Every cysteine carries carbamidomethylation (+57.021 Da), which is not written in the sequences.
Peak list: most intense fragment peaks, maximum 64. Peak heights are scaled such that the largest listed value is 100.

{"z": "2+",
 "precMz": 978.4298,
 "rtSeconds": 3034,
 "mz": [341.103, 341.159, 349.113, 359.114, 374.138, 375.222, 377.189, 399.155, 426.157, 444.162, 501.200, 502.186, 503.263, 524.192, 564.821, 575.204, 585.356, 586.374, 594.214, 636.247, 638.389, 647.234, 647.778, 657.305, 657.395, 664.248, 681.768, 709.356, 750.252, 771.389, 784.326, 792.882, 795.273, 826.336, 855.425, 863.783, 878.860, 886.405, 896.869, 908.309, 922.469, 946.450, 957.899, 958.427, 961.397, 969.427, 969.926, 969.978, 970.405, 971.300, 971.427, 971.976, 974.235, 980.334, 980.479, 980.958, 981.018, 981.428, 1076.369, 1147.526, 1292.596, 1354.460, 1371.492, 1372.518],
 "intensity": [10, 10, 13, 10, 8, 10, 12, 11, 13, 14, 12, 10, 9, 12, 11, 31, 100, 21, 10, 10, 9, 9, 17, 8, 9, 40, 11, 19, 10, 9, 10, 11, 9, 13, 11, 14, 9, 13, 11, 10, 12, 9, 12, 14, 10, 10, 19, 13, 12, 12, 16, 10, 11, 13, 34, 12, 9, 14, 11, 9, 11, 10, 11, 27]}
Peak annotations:
- internal NDE-H2O, 341.103
- internal NDE, 359.114
- y_3, 375.222
- b_5-H2O, 426.157
- b_5, 444.162
- b_6, 501.200
- y_5, 585.356
- y_6-H2O, 638.389
- b_7-NH3, 647.234
- b_7, 664.248
- p-H2O^2+, 969.427
- p-NH3^2+, 969.926
- y_11, 1292.596
- b_13-NH3, 1354.460
- b_13, 1371.492
Proposed sequence: AAN(deam)DAGYFNDEMAPIEVK (0.40)
Measured neutral mass: 1954.845 Da

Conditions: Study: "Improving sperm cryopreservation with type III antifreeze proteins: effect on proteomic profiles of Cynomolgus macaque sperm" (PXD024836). Sample details: organism: Macaca fascicularis; material: sperm. Digestion enzyme: trypsin. Which instrument? timsTOF Pro.